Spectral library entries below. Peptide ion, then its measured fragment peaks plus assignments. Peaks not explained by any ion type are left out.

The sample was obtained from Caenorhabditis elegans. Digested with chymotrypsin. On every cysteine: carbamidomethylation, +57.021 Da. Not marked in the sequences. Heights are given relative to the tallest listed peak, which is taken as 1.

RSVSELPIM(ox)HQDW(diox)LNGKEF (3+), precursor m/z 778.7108
-----
(166.086) 0.11 "y1"
(277.118) 0.38 "y2-H2O"
(297.156) 0.06 "internal GKE-H2O"
(315.165) 0.07 "internal GKE"
(336.688) 0.06 "b6++"
(358.180) 0.10 "internal PIM(ox)"
(423.223) 0.07 "y3"
(430.241) 0.07 "b4"
(480.246) 0.09 "y4"
(531.289) 0.13 "a5"
(559.284) 1.00 "b5"
(655.343) 0.08 "b6-NH3"
(738.324) 0.06 "internal PIM(ox)HQD"
(769.420) 0.24 "b7"
(854.510) 0.54 "a8"
(882.504) 0.64 "b8"
(965.543) 0.50 "b9-CH4SO"
(1029.539) 0.38 "b9"
(1040.468) 0.06 "y8"
(1102.600) 0.22 "b10-CH4SO"
(1166.600) 0.20 "b10"
(1230.661) 0.14 "b11-CH4SO"
(1294.660) 0.12 "b11"
(1305.594) 0.11 "y10"
(1409.687) 0.29 "b12"
(1563.757) 0.33 "b13-CH4SO"
(1599.759) 0.16 "a13"
(1627.756) 0.43 "b13"
(1676.840) 0.10 "b14-CH4SO"
(1712.847) 0.14 "a14"
(1740.840) 0.12 "b14"
(1790.886) 0.12 "b15-CH4SO"
(1847.905) 0.11 "b16-CH4SO"
(1854.882) 0.10 "b15"
(2105.044) 0.11 "b18-CH4SO"
(2169.046) 0.06 "b18"
-----
Confidence: probable, 90%

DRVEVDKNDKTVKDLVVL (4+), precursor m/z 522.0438
-----
(201.123) 0.28 "internal TV"
(231.170) 0.22 "y2"
(244.129) 0.07 "internal DK"
(255.109) 0.11 "b2-NH3"
(272.136) 0.07 "b2"
(357.214) 0.05 "internal KDL"
(456.284) 0.08 "internal VKDL"
(500.247) 0.32 "b4"
(599.317) 0.26 "b5"
(714.343) 0.74 "b6"
(842.436) 0.26 "b7"
(956.481) 0.13 "b8"
(1071.508) 0.29 "b9"
(1199.602) 0.07 "b10"
(1300.651) 0.13 "b11"
(1381.707) 0.07 "b12-H2O"
(1399.723) 0.22 "b12"
(1527.814) 0.26 "b13"
(1624.829) 0.26 "b14-H2O"
(1642.843) 0.39 "b14"
(1727.932) 0.26 "a15"
(1738.911) 0.06 "b15-NH3"
(1755.925) 0.55 "b15"
(1827.000) 1.00 "a16"
(1837.968) 0.10 "b16-NH3"
(1854.994) 0.37 "b16"
-----
Confidence: confident, 99%

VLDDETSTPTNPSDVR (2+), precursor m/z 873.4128
-----
(175.119) 0.08 "y1"
(185.165) 0.20 "a2"
(213.160) 0.09 "b2"
(274.188) 0.56 "y2"
(313.151) 0.13 "internal PTN"
(360.105) 0.14 "internal DDE"
(573.302) 0.17 "y5"
(885.445) 1.00 "y8"
(986.493) 0.28 "y9"
(1073.524) 0.46 "y10"
(1174.570) 0.29 "y11"
(1303.624) 0.09 "y12"
(1533.664) 0.11 "y14"
-----
Confidence: confident, 99%

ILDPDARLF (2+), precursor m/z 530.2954
-----
(120.081) 0.05 "F immonium"
(166.086) 0.04 "y1"
(199.180) 0.46 "a2"
(201.123) 0.13 "internal LD-CO"
(227.175) 0.13 "b2"
(228.145) 0.02 "internal AR"
(229.118) 0.20 "internal LD"
(279.171) 0.03 "y2"
(328.115) 0.02 "internal DPD"
(342.202) 0.05 "b3"
(359.698) 0.13 "y6++"
(440.225) 0.03 "internal PDAR"
(506.309) 0.79 "y4"
(621.336) 0.18 "y5"
(718.389) 1.00 "y6"
(833.415) 0.27 "y7"
(946.499) 0.09 "y8"
-----
Confidence: confident, 99%

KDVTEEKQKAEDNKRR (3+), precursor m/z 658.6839
-----
(175.119) 0.22 "y1"
(227.103) 0.08 "b2-NH3"
(287.182) 0.15 "y4++"
(573.360) 0.10 "y4"
(636.860) 0.20 "y10++"
(757.395) 0.10 "y12-NH3++"
(765.904) 0.18 "y12++"
(857.449) 0.18 "y14-NH3++"
(914.965) 0.17 "y15-NH3++"
(1401.759) 0.20 "y11"
(1631.854) 0.37 "y13"
(1730.917) 0.50 "y14"
(1845.945) 1.00 "y15"
-----
Confidence: confident, 99%